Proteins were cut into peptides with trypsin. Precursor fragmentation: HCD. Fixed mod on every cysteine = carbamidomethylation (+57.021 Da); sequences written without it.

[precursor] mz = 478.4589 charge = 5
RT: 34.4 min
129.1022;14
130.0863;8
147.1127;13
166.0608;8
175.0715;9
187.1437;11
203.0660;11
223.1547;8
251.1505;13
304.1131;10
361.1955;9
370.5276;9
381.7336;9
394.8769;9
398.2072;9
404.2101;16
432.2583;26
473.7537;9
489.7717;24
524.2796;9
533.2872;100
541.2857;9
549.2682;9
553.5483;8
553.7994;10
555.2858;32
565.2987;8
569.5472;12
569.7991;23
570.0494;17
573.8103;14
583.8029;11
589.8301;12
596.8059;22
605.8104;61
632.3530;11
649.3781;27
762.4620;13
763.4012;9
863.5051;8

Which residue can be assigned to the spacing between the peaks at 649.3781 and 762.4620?
That is a gap of 113.0839, so it matches leucine or isoleucine (L/I) (residue mass 113.0841).

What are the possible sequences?
LHM[Oxidation]GHVRVYTISDTIARFQK
Conf.: 99%

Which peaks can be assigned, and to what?
129.1022 is y(1)-18; 130.0863 is y(1)-17; 147.1127 is y(1); 175.0715 is internal SD-28; 203.0660 is internal SD; 223.1547 is a(2); 251.1505 is b(2); 304.1131 is internal SDT; 370.5276 is b(9)^3; 381.7336 is y(6)^2; 404.2101 is b(10)^3; 432.2583 is y(7)^2; 473.7537 is b(8)^2; 489.7717 is y(8)^2; 524.2796 is y(9)-18^2; 533.2872 is y(9)^2; 555.2858 is b(9)^2; 589.8301 is y(10)^2; 596.8059 is b(10)-18^2; 605.8104 is b(10)^2; 632.3530 is y(5)-17; 649.3781 is y(5); 762.4620 is y(6); 863.5051 is y(7)

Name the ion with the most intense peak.
You are looking at y(9)^2 at m/z 533.2872, which corresponds to the last 9 residues (SDTIARFQK), charge 2+.

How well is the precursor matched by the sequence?
Theoretical m/z = 478.4579, thus error = +2.0 ppm.

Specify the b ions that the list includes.
b2, b8, b9 and b10.